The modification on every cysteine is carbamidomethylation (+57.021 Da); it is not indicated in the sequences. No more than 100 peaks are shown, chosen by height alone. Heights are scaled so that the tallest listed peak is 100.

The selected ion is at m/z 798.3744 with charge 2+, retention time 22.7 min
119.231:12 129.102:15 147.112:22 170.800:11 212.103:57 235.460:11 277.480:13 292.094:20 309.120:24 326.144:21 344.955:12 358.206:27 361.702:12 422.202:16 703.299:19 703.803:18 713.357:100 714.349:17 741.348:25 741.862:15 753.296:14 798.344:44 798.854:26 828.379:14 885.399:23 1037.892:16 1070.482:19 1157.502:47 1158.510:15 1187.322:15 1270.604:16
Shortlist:
#1 NPNLSGQGDPGSNPNK	very strong, 99%
PTMs: none
Formula: C64H102N22O26
Calculated mass: 1594.7336 Da
Precursor error: +0.4 ppm
Share of listed intensity explained: 62%
Backbone bonds with an ion: 10 of 15
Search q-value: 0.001
Organism: Homo sapiens
Observed mass: 1594.734 Da
Stretches of unproven order: G6-Q7, P10-N13, P14-N15
Peak identities: y1-H2O+ at 129.10 | y1+ at 147.11 | b2+ at 212.10 | b3-NH3+ at 309.12 | b3+ at 326.14 | y3+ at 358.21 | b4-NH3+ at 422.20 | y7+ at 713.36 | y15++ at 741.35 | y8+ at 828.38 | y9+ at 885.40 | y11+ at 1070.48 | y12+ at 1157.50 | y12+ isotope at 1158.51 | y13+ at 1270.60

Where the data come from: Sample origin: Homo sapiens. Experimental condition: material: brain; extract: sarkosyl-insoluble fraction; method: label-free LC-MS/MS, Q Exactive Plus. The enzyme used for digestion was trypsin. The fragments were produced by HCD.